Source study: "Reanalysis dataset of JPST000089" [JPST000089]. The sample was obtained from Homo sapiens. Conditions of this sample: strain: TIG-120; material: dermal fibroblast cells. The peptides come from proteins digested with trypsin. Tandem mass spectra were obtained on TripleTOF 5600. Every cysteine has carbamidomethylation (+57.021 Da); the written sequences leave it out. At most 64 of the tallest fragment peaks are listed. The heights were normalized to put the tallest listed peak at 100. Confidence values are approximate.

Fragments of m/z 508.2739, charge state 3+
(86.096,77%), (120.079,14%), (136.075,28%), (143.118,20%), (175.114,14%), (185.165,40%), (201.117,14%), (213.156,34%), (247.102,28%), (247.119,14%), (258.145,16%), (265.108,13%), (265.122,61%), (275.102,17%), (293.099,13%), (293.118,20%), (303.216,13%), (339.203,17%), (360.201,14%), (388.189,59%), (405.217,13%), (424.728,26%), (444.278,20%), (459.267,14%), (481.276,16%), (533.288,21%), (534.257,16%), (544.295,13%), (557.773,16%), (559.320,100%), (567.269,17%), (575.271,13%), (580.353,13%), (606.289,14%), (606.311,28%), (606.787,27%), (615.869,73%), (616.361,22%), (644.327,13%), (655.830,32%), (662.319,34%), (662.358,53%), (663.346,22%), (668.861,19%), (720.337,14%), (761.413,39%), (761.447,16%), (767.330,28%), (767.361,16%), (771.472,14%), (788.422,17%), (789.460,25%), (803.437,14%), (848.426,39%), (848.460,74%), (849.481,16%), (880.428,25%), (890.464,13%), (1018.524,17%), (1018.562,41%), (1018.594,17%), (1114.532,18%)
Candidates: {"EYIVGLSVETERK": "near certain, 99%"}
Modifications: none; Molecular formula: C67H111N17O23; Error: -2.6 ppm; Backbone bonds with an ion: 8 of 12; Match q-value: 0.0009; From protein: Coatomer subunit alpha (COPA, P53621); Protein's organism: Homo sapiens; Observed mass: 1521.800 Da; Order taken from the database: E1-Y2, E9-E11, R12-K13
Peak annotations: immonium L/I at 86.096 | immonium Y at 136.075 | GLS internal at 258.145 | a2 at 265.122 | b2-18 at 275.102 | b2 at 293.118 | y2 at 303.216 | b3-18 at 388.189 | y7(2+) at 424.728 | y8(2+) at 481.276 | y10(2+) at 559.320 | y11(2+) at 615.869 | y5-18 at 644.327 | y5 at 662.358 | y6 at 761.413 | y7 at 848.460 | y9 at 1018.562